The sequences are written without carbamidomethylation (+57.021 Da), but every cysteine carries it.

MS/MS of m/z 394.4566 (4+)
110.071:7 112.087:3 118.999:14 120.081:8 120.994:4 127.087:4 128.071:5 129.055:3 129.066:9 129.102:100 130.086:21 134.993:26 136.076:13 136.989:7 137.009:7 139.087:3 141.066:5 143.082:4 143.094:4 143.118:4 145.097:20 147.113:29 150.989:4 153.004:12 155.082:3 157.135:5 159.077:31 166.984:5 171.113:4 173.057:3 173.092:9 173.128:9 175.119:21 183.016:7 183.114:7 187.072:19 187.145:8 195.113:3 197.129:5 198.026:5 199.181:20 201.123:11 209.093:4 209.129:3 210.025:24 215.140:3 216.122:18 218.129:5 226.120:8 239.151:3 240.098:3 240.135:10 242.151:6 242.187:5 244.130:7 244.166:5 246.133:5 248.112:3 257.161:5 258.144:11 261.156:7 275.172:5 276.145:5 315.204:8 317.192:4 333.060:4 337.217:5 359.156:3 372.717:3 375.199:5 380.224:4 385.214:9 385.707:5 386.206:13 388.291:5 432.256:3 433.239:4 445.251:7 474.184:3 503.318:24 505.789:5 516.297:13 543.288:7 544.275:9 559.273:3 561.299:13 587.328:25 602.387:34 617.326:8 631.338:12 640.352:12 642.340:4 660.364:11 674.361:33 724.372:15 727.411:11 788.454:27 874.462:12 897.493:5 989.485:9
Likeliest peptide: IKESGADDKDLQQK
How sure: probable
PTMs: none | Formula: C65H111N19O26 | Calculated monoisotopic mass: 1573.7948 Da | Mass error: +1.6 ppm | Explained intensity: 23% | Bonds covered: 9 of 13 | From protein: rRNA-processing protein EFG1 (EFG1, Q3E705) | Protein positions: 104-117 | Organism: Saccharomyces cerevisiae | Measured neutral mass: 1573.797 Da | Order not fixed by the main ion series: I1-K2, E3-S4, D10-Q12
Peak labels: 129.102 (y1-H2O) | 130.086 (y1-NH3) | 147.113 (y1) | 242.187 (b2) | 257.161 (y2-H2O) | 258.144 (b5++) | 275.172 (y2) | 380.224 (y6++) | 386.206 (y3-NH3) | 559.273 (y10++) | 631.338 (y5) | 874.462 (y7) | 989.485 (y8)

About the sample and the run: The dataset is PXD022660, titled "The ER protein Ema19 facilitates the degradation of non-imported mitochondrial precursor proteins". Species listed for the study: Chlamydomonas reinhardtii and Saccharomyces cerevisiae. Sample conditions: material: cell lysate; medium: full medium with 2% glucose; extract: GFP-Trap co-immunoprecipitation, on-bead tryptic digest. Proteolysis was carried out with trypsin. Instrument: Q Exactive HF. These are deconvoluted peaks, so an ion of higher charge, the precursor included, can appear at its 1+ m/z.